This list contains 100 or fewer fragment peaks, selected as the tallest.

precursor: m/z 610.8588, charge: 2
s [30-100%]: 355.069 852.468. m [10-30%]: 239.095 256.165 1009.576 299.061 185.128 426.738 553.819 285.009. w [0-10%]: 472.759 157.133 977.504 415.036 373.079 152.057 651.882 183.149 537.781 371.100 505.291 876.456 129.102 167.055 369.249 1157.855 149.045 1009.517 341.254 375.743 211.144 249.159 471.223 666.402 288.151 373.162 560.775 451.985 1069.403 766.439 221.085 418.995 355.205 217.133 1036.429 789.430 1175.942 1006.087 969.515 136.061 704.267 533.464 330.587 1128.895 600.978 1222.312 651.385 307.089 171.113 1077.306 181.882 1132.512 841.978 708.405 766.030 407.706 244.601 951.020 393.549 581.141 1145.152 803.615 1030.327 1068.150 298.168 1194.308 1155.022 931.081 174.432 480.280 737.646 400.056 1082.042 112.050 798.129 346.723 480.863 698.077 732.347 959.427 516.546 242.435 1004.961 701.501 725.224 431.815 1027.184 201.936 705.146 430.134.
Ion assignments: {"y8": 852.468, "y8^2": 426.738, "b2": 185.128, "b3": 256.165, "b4": 369.249, "a2": 157.133, "a4": 341.254}
Top hit: LAALPGLNAPQR (0.80) / none of these (0.20)
Precursor neutral mass: 1219.703 Da

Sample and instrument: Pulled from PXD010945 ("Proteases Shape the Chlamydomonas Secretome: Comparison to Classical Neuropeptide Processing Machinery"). Sample source (organism): Chlamydomonas reinhardtii. Digestion was done with trypsin. MS/MS acquired on Orbitrap Fusion.